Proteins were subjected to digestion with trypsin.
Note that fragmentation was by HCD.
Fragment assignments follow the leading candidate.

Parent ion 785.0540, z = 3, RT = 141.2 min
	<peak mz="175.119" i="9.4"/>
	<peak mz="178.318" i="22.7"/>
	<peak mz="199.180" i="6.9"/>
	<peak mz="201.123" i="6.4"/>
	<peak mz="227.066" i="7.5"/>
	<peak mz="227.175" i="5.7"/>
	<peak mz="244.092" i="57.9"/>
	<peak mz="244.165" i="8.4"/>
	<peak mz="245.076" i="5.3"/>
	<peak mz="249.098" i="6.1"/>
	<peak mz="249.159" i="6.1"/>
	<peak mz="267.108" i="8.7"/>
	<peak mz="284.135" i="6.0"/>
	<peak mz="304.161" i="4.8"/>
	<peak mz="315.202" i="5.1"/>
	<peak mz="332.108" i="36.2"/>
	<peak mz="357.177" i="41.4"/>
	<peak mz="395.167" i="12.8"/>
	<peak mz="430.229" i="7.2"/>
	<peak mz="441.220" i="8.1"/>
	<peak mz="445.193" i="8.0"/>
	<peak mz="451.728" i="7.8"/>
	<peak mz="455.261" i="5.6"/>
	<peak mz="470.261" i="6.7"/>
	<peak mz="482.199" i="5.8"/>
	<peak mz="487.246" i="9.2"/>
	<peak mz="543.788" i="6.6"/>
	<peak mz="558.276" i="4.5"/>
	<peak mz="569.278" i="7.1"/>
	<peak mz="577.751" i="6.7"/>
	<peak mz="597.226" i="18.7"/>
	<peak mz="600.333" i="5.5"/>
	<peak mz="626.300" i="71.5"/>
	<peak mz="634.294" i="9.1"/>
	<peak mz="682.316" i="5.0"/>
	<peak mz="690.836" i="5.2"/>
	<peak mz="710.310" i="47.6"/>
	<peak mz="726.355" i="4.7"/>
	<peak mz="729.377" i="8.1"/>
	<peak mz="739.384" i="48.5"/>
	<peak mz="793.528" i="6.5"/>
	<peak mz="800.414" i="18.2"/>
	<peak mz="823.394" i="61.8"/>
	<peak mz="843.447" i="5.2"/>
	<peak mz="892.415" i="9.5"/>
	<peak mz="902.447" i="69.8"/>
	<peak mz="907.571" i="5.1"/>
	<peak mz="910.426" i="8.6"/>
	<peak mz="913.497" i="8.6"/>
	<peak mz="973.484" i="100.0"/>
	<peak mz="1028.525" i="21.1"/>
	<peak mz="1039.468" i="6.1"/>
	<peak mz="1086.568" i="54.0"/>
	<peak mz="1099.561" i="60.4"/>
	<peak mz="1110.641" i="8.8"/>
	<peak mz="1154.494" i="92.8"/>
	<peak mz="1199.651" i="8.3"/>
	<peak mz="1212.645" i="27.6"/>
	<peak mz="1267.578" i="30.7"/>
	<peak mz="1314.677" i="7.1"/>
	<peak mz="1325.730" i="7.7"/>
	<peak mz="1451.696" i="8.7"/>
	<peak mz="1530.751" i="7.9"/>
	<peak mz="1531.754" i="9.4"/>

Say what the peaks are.
y1 175.119 | y2 304.161 | y3 441.220 | y4 569.278 | y5 626.300 | y6 739.384 | y7 902.447 | y7^2 451.728 | y8 973.484 | y8^2 487.246 | y9 1086.568 | y9^2 543.788 | y10 1199.651 | y10^2 600.333 | y11 1314.677 | y13 1530.751 | b2 267.108 | b3 395.167 | b4 482.199 | b5 597.226 | b6 710.310 | b7 823.394 | b8 910.426 | b9 1039.468 | b10 1154.494 | b10^2 577.751 | b11 1267.578 | b11^2 634.294 | b12^2 690.836 | b13 1451.696 | b13^2 726.355 | b2-18 249.098 | b8-18 892.415 | b12-17^2 682.316 | internal LI-28 199.180 | internal IS 201.123 | internal ED-18 227.066 | internal LI 227.175 | internal ED 245.076 | internal SED 332.108 | internal ISED 445.193 | y13 iso1 1531.754

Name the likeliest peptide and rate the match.
[Acetyl]-SHQSDLISEDILAYLGQHER (near certain)

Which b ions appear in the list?
b2, b3, b4, b5, b6, b7, b8, b9, b10, b11, b12 and b13.